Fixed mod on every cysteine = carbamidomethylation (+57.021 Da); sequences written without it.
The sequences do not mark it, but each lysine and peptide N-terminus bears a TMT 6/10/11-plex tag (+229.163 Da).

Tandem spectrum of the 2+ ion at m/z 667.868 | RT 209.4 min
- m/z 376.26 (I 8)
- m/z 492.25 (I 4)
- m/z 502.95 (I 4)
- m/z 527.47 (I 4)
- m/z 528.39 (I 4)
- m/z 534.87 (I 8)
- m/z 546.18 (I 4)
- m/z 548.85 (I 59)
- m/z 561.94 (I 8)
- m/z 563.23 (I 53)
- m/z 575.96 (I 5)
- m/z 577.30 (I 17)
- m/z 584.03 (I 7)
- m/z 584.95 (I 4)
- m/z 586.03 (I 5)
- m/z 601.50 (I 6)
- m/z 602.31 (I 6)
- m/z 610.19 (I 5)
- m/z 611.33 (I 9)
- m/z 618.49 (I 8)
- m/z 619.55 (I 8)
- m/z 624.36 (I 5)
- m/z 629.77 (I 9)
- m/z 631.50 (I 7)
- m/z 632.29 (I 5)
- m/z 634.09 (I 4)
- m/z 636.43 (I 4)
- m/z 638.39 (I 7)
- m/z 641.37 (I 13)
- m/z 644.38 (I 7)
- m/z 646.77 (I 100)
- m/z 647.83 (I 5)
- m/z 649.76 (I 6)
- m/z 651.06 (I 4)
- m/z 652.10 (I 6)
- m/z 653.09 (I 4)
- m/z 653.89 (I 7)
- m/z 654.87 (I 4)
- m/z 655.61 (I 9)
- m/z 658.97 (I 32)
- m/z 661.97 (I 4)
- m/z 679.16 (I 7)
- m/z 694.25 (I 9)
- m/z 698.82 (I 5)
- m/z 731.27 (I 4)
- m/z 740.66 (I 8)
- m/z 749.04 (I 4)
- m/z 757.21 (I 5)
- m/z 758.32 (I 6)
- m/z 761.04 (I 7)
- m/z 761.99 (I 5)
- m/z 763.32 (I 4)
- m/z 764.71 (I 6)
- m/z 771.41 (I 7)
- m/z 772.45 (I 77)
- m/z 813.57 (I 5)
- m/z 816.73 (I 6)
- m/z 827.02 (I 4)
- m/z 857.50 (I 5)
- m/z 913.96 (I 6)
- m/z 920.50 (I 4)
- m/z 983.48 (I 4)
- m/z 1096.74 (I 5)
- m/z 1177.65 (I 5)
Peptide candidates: {"GQILMPNIGY": 0.99}
Modified residues: only the fixed ones; Molecular formula: C58[13C]4H100N13[15N]O16S; Calculated mass: 1333.7267 Da; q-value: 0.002; Neutral mass: 1333.721 Da; Specificity: one end was not made by the enzyme
Labelled peaks:
b3 528.39
y5-17 546.18
y5 563.23
b4-17 624.36
b4 641.37
precursor-18^2 658.97
y6 694.25
b5 772.45
y8 920.50
b7 983.48
b8 1096.74

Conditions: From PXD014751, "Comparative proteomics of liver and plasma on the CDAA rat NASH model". Sample organism: Rattus norvegicus. Recorded for this sample: strain: Han Wistar (RjHan:WI); time: 12 weeks on diet; diet: CDAA and CSAA animals mixed in one TMT plex. The protein sample was treated with trypsin for digestion. The mass spectrometer used was Orbitrap Fusion Lumos, with CID as the fragmentation method. Expect fragment mass errors of up to 0.5 m/z.